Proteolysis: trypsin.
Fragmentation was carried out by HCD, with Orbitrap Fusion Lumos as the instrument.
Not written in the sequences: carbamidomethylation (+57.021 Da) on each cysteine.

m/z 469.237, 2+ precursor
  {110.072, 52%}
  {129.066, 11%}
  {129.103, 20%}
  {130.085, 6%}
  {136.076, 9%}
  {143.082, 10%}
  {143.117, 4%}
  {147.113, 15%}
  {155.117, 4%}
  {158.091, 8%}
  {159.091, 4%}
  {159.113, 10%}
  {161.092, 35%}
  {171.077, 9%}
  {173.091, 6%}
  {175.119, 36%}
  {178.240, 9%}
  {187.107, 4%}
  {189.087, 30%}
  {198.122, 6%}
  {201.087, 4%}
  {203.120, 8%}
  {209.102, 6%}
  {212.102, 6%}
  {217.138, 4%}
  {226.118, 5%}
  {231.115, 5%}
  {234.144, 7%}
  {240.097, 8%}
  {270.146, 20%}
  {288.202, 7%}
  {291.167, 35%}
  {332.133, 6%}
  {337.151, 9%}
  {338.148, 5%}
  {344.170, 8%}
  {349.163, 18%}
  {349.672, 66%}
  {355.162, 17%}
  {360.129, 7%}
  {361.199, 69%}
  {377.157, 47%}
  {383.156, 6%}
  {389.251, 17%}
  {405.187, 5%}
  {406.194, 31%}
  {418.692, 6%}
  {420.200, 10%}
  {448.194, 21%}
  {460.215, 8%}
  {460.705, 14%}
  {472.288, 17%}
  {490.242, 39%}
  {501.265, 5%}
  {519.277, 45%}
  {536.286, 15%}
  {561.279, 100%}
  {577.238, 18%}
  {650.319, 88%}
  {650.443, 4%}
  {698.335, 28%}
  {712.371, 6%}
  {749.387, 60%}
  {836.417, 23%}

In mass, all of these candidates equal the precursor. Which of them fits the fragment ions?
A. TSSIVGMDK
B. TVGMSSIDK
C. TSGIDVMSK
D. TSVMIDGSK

TSVMIDGSK, labeled D.

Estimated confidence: almost certain, 99%
Fragment matches:
y1-H2O	129.103
y1-NH3	130.085
y1	147.113
a2	161.092
b2-H2O	171.077
b2	189.087
y2	234.144
b3-H2O	270.146
y3	291.167
y4	406.194
y5-H2O	501.265
y5	519.277
y6	650.319
y7	749.387
y8	836.417